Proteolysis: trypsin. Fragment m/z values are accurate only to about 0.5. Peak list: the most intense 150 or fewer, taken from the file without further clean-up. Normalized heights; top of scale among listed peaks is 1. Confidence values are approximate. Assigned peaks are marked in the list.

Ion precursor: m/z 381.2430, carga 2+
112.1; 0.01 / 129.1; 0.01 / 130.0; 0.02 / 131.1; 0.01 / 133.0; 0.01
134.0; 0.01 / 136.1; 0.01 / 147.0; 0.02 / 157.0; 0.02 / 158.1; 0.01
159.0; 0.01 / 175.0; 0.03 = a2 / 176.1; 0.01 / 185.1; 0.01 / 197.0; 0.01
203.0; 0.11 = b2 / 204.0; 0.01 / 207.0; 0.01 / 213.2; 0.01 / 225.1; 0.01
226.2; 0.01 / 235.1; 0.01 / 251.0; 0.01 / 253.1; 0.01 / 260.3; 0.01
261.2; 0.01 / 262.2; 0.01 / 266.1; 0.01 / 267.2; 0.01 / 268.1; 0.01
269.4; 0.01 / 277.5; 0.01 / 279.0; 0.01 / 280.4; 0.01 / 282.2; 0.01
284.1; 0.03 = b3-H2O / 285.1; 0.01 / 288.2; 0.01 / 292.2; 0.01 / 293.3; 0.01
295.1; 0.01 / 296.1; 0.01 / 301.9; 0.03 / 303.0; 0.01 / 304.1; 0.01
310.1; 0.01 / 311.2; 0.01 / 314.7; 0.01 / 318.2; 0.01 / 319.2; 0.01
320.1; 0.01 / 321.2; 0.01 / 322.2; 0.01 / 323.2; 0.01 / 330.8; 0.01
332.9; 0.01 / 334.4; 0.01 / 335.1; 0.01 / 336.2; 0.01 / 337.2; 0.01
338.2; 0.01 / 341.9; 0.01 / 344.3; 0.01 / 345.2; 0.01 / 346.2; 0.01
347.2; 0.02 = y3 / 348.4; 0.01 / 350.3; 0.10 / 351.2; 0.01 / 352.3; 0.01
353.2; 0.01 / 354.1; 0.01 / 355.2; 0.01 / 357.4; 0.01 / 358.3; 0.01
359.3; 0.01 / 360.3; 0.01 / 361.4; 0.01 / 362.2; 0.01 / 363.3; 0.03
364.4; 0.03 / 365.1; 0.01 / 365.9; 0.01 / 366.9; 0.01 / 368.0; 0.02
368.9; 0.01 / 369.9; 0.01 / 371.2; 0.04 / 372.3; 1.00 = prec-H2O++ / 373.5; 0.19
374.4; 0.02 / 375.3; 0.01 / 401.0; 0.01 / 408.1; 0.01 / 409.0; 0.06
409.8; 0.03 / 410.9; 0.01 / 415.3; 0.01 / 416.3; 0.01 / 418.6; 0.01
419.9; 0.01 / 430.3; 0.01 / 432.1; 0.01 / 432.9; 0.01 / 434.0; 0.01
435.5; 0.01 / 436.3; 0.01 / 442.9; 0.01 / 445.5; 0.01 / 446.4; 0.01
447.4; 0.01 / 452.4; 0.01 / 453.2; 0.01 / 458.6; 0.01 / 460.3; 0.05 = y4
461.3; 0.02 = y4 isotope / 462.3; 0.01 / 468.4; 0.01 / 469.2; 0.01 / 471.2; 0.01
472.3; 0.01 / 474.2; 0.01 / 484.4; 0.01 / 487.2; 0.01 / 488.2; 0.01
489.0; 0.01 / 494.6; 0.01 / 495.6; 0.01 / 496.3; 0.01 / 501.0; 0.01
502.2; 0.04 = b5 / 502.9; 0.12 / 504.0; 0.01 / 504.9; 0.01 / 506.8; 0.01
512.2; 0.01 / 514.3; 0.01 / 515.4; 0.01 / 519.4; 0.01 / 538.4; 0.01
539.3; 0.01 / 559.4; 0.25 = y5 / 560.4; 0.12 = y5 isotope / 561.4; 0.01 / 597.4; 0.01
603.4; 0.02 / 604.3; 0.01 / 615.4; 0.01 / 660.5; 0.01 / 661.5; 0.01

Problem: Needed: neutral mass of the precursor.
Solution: Evaluating 2 × (m/z − 1.00728) gives 760.471 Da.

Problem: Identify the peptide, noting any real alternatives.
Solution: TTVISLK
P(correct): 99%
Competing matches: none close

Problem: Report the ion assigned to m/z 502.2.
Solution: The ion observed at m/z 502.2 is b5. It represents the first 5 residues (TTVIS), charge 1+.